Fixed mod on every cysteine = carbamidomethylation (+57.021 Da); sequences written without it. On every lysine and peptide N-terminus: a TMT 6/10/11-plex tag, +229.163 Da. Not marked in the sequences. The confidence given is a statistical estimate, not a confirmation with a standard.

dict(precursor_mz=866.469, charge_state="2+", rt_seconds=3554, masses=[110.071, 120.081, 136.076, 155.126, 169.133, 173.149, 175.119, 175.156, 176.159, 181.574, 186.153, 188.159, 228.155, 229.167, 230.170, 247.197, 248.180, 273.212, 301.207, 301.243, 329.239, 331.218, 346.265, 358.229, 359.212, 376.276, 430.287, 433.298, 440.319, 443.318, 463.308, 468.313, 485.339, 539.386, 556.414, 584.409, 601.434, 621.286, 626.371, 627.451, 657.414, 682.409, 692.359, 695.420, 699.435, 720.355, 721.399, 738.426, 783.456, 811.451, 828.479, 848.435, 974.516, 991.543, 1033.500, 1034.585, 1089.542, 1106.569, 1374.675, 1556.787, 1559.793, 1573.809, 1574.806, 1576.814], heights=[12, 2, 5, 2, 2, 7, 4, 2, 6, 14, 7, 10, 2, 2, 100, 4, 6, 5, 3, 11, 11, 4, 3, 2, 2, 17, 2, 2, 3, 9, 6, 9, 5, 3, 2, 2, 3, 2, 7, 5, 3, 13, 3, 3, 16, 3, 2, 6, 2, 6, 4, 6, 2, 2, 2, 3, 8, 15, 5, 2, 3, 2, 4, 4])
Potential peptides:
* VRVDEYDYSK 99%
Formula: C72[13C]8H124N16[15N]2O24 | Calculated monoisotopic mass: 1730.9245 Da | Share of listed intensity explained: 57% | Cleavages seen: 9 of 9 | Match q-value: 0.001 | Neutral mass: 1730.923 Da | Order not fixed by the main ion series: none
Peak annotations: immonium Y (136.076), cleaved tag (230.170), a1 (301.243), b1 (329.239), y1 (376.276), y2 (463.308), b2-NH3 (468.313), b2 (485.339), a3 (556.414), b3 (584.409), y3 (626.371), b4-NH3 (682.409), b4 (699.435), b5-NH3 (811.451), b5 (828.479), b6-NH3 (974.516), b6 (991.543), y6 (1033.500), b7-NH3 (1089.542), b7 (1106.569)

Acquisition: Organism of origin: Mus musculus. Digestion of the proteins employed trypsin. The mass spectrometer used was Orbitrap Eclipse, with HCD as the fragmentation method.